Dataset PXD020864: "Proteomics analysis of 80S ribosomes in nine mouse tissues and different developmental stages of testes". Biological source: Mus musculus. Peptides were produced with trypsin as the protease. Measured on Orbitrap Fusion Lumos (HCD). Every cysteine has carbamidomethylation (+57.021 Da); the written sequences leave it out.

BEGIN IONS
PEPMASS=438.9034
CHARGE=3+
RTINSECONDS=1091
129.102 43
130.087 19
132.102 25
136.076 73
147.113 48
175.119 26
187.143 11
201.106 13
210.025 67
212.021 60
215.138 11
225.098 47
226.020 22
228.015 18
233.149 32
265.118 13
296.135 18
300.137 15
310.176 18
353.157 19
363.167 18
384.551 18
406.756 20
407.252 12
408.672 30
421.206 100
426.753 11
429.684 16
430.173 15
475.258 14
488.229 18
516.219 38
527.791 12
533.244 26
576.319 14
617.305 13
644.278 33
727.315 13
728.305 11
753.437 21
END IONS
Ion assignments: 147.11 y1 +K | 753.44 y7 | 426.75 y8^2 +V | 527.79 y10^2 +MA | 576.32 y11^2 +P | 384.55 y11^3 | 129.10 y1-H2O | 130.09 y1-NH3 | 136.08 imm(Y)
Match: YPMAVGLNKGHK, probable
Modified residues: none
Mass error: -2.3 ppm
Cleavages seen: 5 of 11
From protein: Large ribosomal subunit protein eL36 (Rpl36, P47964)
Residues: 5-16
Observed mass: 1313.688 Da
Order taken from the database: M3-A4, G6-H11
Likely also present: SHAGYQTI (2+, m/z 438.71): 132.10 y1 | 225.10 b2 | 233.15 y2 | 296.14 b3 | 353.16 b4 | 516.22 b5 | 644.28 b6